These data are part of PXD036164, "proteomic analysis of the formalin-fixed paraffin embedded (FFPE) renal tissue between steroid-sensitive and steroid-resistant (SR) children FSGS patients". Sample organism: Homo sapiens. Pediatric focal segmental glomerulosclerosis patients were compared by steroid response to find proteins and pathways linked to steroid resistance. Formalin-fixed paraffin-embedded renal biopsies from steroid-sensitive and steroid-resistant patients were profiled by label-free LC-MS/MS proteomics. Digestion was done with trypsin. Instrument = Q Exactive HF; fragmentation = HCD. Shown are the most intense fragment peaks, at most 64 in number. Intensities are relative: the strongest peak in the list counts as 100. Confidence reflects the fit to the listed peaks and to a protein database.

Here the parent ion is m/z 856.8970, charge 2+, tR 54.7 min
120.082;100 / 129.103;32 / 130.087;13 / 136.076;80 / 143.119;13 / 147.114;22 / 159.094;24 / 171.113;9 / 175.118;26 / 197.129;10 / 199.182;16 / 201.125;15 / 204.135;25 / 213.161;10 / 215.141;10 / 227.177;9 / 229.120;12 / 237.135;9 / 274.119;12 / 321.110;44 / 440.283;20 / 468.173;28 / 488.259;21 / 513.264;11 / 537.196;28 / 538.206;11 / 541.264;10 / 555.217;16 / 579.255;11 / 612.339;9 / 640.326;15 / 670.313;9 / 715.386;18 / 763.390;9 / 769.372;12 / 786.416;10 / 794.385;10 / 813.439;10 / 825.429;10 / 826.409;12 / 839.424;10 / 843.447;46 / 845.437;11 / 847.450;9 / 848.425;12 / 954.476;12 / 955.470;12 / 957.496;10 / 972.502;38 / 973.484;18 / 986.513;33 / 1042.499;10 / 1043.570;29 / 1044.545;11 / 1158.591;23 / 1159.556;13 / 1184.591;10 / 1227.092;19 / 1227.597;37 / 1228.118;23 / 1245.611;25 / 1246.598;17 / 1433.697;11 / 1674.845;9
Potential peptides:
  (fo)-EYFSWEGAFQHVGK | probable
Modifications: formylation on the N-terminus
Chemical formula: C81H105N19O23
Theoretical neutral mass: 1711.7631 Da
Error: +9.6 ppm
Bonds covered: 9 of 13
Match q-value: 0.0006
Observed mass: 1711.779 Da
Residues the ladder does not order: E1-Y2, F9-V12
Marked peaks: 147.114 y1, 204.135 y2, 715.386 y6, 786.416 y7, 843.447 y8, 972.502 y9, 1158.591 y10, 1245.611 y11, 321.110 b2, 468.173 b3, 555.217 b4, 129.103 y1-H2O, 130.087 y1-NH3, 826.409 y8-NH3, 954.476 y9-H2O, 955.470 y9-NH3, 1227.597 y11-H2O, 769.372 y13-H2O^2+, 537.196 b4-H2O, 237.135 int HV, 274.119 int SW, 120.082 imm(F), 136.076 imm(Y), 159.094 imm(W)